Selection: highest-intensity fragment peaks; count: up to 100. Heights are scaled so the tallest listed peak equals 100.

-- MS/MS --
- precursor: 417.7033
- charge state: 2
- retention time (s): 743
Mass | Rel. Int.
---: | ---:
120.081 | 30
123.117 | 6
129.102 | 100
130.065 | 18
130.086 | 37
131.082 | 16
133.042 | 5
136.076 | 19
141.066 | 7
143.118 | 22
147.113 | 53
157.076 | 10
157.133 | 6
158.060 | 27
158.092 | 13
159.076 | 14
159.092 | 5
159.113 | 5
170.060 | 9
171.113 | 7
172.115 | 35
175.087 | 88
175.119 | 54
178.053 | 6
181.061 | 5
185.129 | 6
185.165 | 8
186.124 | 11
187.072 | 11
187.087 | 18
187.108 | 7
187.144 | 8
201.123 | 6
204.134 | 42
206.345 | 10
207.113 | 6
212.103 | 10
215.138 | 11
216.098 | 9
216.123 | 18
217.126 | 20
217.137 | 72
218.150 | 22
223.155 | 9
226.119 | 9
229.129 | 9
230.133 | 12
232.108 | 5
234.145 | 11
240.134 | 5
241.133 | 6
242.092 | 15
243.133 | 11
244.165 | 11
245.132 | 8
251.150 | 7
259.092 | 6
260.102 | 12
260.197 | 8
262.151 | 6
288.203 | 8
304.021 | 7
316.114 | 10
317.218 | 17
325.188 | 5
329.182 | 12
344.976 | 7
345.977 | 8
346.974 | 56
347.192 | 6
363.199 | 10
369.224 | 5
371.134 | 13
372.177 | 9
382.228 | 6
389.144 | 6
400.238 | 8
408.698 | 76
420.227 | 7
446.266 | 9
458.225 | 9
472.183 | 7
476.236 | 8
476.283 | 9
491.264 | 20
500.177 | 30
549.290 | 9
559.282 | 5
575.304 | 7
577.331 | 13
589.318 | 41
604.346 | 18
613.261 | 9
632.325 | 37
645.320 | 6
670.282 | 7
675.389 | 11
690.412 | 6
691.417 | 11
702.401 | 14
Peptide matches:
1. MQEEGLK	0.70
2. MAGELADK	0.10
3. none of these	0.20
More than one sequence is compatible with the scan.
Identified fragments (first sequence): 147.113 [y1] | 260.197 [y2] | 317.218 [y3] | 575.304 [y5] | 389.144 [b3] | 129.102 [y1-18] | 130.086 [y1-17] | 242.092 [b2-18] | 371.134 [b3-18] | 500.177 [b4-18] | 670.282 [b6-18] | 232.108 [a2] | 408.698 [prec-18^2]
Likely co-fragmented peptide: SQVDKLTLTSR/3 at m/z 416.57, with 175.119 [y1] | 216.098 [b2] | 262.151 [y2] | 363.199 [y3] | 476.283 [y4] | 577.331 [y5] | 690.412 [y6]

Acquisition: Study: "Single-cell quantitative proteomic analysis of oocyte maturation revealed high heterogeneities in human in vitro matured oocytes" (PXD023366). Sample species: Homo sapiens. Experimental condition: material: oocyte (single cell); time: metaphase II; treatment: in vitro maturation. Digest: trypsin. Peptides were fragmented with HCD and the spectra were recorded on Q Exactive HF.